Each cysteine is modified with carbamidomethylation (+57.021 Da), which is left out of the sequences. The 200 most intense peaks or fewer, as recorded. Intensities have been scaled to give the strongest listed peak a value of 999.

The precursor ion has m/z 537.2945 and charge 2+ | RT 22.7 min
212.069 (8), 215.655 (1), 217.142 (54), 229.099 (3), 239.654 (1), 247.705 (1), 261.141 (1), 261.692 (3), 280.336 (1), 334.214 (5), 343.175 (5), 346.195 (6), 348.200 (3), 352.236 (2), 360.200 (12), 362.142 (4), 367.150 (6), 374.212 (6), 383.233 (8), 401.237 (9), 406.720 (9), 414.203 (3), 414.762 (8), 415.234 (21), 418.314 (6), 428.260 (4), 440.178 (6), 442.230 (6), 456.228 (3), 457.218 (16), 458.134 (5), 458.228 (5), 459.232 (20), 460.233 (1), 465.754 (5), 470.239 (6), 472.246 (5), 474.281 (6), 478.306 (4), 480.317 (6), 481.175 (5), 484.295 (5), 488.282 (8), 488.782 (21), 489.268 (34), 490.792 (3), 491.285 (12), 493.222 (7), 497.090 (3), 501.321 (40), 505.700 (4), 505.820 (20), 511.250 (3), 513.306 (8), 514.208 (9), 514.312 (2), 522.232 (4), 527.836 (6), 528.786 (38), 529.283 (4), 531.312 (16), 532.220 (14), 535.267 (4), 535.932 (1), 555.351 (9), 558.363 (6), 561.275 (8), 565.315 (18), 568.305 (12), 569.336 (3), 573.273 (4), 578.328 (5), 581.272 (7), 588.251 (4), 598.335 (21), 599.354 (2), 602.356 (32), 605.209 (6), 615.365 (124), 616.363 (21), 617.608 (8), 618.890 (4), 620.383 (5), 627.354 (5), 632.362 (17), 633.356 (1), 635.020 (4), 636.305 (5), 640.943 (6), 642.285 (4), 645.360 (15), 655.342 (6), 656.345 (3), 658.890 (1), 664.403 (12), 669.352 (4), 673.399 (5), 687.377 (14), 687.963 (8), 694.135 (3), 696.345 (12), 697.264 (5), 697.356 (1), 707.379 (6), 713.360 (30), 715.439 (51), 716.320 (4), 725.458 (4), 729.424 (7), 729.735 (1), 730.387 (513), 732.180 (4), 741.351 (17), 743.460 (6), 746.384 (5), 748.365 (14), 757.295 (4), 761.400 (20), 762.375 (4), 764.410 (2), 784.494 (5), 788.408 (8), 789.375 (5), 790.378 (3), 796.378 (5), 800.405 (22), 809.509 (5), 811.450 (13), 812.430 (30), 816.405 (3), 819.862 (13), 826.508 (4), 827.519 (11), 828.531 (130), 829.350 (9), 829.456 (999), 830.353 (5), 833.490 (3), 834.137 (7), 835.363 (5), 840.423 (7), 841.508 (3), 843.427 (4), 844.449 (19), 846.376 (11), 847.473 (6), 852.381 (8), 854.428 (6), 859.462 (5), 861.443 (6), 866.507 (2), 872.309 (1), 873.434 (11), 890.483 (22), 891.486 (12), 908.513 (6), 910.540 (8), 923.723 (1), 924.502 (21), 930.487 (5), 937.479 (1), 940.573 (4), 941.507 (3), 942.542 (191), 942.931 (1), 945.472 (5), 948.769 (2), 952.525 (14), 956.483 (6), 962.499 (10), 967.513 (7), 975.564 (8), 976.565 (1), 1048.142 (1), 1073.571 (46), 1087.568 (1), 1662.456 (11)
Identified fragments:
501.321  y4
615.365  y5
730.387  y6
829.456  y7
415.234  y7^2
942.542  y8
459.232  b4
573.273  b5
800.405  b7
484.295  y4-NH3
598.335  y5-NH3
713.360  y6-NH3
811.450  y7-H2O
812.430  y7-NH3
406.720  y7-NH3^2
217.142  a2
528.786  p-NH3^2
460.233  b4+i
529.283  p-NH3^2+i
616.363  y5+i
Assignment: MLVDNNLVR 99%
Modifications: none
Molecular formula: C45H80N14O14S
Precursor error: +4.2 ppm
Bonds covered: 6 of 8
Likely interfering peptide: VM(ox)LLAPTSVK [z=2] - b3 360.200, y6 602.356, y7 715.439, y8 828.531, y9 975.564

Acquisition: Biological source: Phytophthora nicotianae. Proteolysis was carried out with trypsin. What were the spectra measured on? timsTOF Pro.